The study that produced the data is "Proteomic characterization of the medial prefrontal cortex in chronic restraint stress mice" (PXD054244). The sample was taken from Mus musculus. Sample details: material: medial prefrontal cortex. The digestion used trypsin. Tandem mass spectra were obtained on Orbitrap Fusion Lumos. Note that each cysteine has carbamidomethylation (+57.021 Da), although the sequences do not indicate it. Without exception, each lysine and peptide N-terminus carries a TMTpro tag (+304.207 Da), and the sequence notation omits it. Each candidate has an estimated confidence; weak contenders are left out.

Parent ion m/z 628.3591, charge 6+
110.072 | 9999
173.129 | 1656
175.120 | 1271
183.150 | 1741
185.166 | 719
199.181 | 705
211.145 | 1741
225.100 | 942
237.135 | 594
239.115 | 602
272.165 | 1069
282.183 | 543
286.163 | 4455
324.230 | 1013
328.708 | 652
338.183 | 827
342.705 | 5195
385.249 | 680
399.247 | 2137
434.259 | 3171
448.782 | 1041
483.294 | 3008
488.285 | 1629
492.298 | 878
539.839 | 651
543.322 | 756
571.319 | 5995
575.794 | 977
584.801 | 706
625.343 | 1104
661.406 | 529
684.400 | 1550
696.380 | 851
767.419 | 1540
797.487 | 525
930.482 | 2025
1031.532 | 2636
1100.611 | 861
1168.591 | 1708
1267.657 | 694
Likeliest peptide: EHLLVSIPLLISHLEAESIVVHTYAAHALER (99%)
Elemental formula: C166[13C]7H279N43[15N]2O48; Precursor mass error: +4.2 ppm; Share of listed intensity explained: 90%; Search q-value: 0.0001; Protein match: Exportin-2 (Cse1l, Q9ERK4); Observed mass: 3764.111 Da; Order taken from the database: I7-V20, A28-E30
Peak annotations: 110.072 = imm H; 571.319 = b2; 342.705 = b3^2; 286.163 = b2^2; 434.259 = b1; 483.294 = b6-H2O^2; 1031.532 = y9; 399.247 = b4^2; 930.482 = y8; 183.150 = int. IP-CO; 211.145 = int. IP; 1168.591 = y10; 488.285 = y4; 684.400 = b3; 767.419 = y7; 175.120 = y1; 625.343 = y5; 448.782 = b5^2; 324.230 = int. IPL; 575.794 = y10-H2O^2; 225.100 = int. SH; 492.298 = b6^2; 696.380 = y6; 338.183 = int. ISH; 543.322 = a2; 584.801 = y10^2; 1267.657 = y11; 539.839 = b7-H2O^2; 239.115 = int. HT; 237.135 = int. VH; 661.406 = int. PLLISH; 797.487 = b4